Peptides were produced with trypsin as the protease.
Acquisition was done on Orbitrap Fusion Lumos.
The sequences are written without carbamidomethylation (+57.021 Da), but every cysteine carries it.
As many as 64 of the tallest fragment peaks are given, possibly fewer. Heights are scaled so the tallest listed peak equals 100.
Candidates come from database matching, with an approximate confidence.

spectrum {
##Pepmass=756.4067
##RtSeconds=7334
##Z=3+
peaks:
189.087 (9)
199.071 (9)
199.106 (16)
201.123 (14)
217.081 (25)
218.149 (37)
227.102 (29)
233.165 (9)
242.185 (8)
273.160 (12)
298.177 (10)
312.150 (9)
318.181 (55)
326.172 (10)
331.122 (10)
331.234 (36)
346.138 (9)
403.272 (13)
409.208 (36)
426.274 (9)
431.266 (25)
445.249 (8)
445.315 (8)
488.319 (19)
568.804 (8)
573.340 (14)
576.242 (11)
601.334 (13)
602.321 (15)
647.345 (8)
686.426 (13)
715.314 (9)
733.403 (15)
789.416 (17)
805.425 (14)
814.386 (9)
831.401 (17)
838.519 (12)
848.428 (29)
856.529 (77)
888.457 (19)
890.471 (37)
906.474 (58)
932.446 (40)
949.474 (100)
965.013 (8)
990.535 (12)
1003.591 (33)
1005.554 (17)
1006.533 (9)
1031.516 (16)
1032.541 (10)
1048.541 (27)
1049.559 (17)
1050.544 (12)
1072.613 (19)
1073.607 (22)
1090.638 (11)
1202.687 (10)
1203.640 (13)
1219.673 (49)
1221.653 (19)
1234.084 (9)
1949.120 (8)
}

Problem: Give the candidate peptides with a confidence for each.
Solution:
- GLFIKPTVFSEVTDNMR[+0.9840]IAK, highly likely

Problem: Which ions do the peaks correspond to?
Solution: 218.149 -> y_2 | 331.234 -> y_3 | 488.319 -> y_4 | 733.403 -> y_6 | 848.428 -> y_7 | 949.474 -> y_8 | 1048.541 -> y_9 | 318.181 -> b_3 | 431.266 -> b_4 | 856.529 -> b_8 | 1003.591 -> b_9 | 1090.638 -> b_10 | 1219.673 -> b_11 | 201.123 -> y_2-NH3 | 831.401 -> y_7-NH3 | 932.446 -> y_8-NH3 | 1031.516 -> y_9-NH3 | 838.519 -> b_8-H2O | 1072.613 -> b_10-H2O | 1073.607 -> b_10-NH3 | 601.334 -> b_11-H2O^2 | 403.272 -> a_4 | 189.087 -> int. SE-CO | 199.071 -> int. SE-H2O | 199.106 -> int. PT | 217.081 -> int. SE | 242.185 -> int. IK | 298.177 -> int. PTV | 331.122 -> int. TDN | 426.274 -> int. KPTV